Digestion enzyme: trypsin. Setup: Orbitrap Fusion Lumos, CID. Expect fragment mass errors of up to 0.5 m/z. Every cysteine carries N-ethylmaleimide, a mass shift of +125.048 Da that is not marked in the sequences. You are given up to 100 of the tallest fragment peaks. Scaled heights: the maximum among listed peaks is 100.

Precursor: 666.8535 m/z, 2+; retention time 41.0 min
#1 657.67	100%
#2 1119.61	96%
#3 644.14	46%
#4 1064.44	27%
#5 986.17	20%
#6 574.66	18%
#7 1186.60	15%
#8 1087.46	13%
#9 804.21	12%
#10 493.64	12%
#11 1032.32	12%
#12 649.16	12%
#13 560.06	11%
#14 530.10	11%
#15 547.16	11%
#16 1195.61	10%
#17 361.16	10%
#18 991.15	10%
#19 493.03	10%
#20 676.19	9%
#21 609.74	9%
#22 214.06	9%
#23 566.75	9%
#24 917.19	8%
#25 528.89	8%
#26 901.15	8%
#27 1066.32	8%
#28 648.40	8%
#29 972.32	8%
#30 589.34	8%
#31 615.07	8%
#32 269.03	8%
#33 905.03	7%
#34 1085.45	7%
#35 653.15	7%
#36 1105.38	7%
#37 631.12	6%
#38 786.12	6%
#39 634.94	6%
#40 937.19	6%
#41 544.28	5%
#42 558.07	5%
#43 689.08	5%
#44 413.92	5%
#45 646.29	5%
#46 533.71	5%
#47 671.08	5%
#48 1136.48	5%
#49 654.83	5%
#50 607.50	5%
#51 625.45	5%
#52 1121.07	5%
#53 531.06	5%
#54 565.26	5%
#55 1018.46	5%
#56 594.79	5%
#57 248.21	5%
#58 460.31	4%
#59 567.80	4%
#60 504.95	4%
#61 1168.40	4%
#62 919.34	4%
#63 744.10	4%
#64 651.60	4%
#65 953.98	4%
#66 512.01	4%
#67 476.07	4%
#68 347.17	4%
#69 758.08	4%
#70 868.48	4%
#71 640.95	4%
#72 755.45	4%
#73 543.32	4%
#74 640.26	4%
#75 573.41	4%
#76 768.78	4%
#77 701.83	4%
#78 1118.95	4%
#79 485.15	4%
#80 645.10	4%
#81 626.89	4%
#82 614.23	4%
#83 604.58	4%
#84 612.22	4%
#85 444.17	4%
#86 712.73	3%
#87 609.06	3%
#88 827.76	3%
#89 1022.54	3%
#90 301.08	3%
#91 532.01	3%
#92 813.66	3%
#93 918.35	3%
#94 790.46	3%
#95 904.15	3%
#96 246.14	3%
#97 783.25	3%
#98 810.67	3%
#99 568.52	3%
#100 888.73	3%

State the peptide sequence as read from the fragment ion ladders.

The 2+ precursor ion, m/z 666.8535, has neutral mass 1331.692 Da.

From the C-terminus, the y series, with water plus one proton (19.018) as its origin:
y 361.16: +342.14 = maybe C(+125.05) + N, or R + W; order not shown
y 547.16: +186.00 = maybe W, or A + D, or E + G, or S + V; order not shown
y 676.19: +129.03 = E
y 804.21: +128.02 = K/Q
y 917.19: +112.98 = L/I
y 1032.32: +115.13 = D
y 1119.61: +87.29 = S
The last y ion falls 213.09 short of MH+, which corresponds to maybe G + R, or N + V; order not shown

Stepping through the b ions from the N-terminus, beginning from a proton (1.007):
b2 214.06: +213.05 = maybe G + R, or N + V; order not shown
b3 301.08: +87.02 = S
b 528.89: +227.81 = a stretch that the mass alone does not identify
b 972.32: +443.43 = a stretch that the mass alone does not identify
b 1085.45: +113.13 = L/I
b 1186.60: +101.15 = T
From the end of the b ladder to the whole peptide (MH+, less water): 128.09 = K/Q

Partial sequence: [gap 213.05]SDL(K/Q)E[gap 186.00]LT(K/Q). Leu and Ile weigh the same, so both are written L.

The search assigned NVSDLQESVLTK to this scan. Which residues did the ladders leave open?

- NV: calculated 213.111, observed 213.05
- SV: calculated 186.100, observed 186.00
Peptide mass: 1331.693 Da (calculated).

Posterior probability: 99%
Annotation:
- b2, 214.06
- b3, 301.08
- y3, 361.16
- b5-NH3, 512.01
- b5, 528.89
- y5-NH3, 530.10
- y5-NH3 iso1, 531.06
- y5, 547.16
- y10++, 560.06
- y11++, 609.74
- parent-H2O++, 657.67
- y6, 676.19
- y7, 804.21
- y8, 917.19
- y8 iso1, 918.35
- b9, 972.32
- y9, 1032.32
- b10, 1085.45
- y10, 1119.61
- b11-H2O, 1168.40
- b11, 1186.60